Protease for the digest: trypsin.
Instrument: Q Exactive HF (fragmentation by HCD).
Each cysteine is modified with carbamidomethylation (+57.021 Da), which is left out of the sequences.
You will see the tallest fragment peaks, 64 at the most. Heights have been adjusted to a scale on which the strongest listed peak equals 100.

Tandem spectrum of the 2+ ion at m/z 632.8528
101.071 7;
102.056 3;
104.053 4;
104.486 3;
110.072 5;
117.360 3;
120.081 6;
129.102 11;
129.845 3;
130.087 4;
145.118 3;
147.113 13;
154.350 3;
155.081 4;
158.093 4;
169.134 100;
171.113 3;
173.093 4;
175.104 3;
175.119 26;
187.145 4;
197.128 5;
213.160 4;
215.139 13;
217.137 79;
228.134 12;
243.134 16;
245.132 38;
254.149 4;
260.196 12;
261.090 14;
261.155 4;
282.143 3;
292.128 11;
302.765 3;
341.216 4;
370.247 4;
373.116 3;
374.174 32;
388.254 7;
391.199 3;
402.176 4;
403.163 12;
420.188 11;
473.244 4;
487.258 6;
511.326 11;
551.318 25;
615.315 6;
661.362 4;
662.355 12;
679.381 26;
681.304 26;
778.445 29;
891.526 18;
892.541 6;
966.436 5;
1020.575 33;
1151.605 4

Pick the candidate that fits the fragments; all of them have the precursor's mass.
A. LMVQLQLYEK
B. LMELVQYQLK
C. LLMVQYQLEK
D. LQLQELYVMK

Option: B; peptide: LMELVQYQLK.

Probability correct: 99%
Explained peaks: 217.137: a2; 245.132: b2; 1020.575: y8; 374.174: b3; 778.445: y6; 679.381: y5; 551.318: y4; 891.526: y7; 243.134: internal EL; 261.090: internal ME; 215.139: internal EL-28; 147.113: y1; 662.355: y5-17; 228.134: internal VQ; 260.196: y2; 420.188: internal QYQ; 292.128: internal QY; 129.102: y1-18; 101.071: immonium Q; 388.254: y3; 487.258: b4; 1151.605: y9; 341.216: internal LVQ; 370.247: y3-18; 104.053: immonium M; 213.160: internal LV; 130.087: y1-17; 473.244: internal MELV; 102.056: immonium E; 391.199: internal VQY